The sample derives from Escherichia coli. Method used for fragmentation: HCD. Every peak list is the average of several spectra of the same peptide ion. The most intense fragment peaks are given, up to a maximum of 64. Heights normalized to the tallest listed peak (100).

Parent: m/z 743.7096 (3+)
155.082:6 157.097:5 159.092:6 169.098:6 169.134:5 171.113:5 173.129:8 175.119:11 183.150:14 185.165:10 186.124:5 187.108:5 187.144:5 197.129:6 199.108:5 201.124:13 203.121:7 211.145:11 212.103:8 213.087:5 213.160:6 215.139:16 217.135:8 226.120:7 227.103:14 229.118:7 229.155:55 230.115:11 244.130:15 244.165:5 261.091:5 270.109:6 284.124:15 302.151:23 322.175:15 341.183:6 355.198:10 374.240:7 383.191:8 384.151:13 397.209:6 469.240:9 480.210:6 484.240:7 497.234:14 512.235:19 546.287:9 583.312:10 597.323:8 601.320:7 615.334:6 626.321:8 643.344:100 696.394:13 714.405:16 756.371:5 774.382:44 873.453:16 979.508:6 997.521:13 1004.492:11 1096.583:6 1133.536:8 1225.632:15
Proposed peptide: VTGTIELPEGVEMVMPGDNIK (99%)
Chemical formula: C96H161N23O33S2
Calculated monoisotopic mass: 2228.1069 Da
Share of listed intensity explained: 67%
Residues the ladder does not order: V1-T2, G3-E6, P8-G10, G17-D18, N19-K21
Explained peaks: 155.082 internal PG | 157.097 internal GV | 173.129 a2 | 183.150 internal LP-CO | 187.144 internal TI-CO | 197.129 internal TI-H2O | 199.108 internal PE-CO | 201.124 b2 | 211.145 internal LP | 215.139 internal TI | 227.103 internal PE | 229.118 internal VE | 261.091 internal EM | 270.109 internal PGD | 284.124 internal PEG | 322.175 y6^2 | 341.183 b4-H2O | 374.240 y3 | 383.191 internal PEGV | 384.151 internal PGDN | 397.209 internal LPEG | 497.234 internal PGDNI | 512.235 internal PEGVE | 546.287 y5 | 583.312 b6-H2O | 601.320 b6 | 626.321 y6-NH3 | 643.344 y6 | 696.394 b7-H2O | 714.405 b7 | 756.371 y7-H2O | 774.382 y7 | 873.453 y8 | 979.508 b10-H2O | 997.521 b10 | 1004.492 y9 | 1096.583 b11 | 1133.536 y10 | 1225.632 b12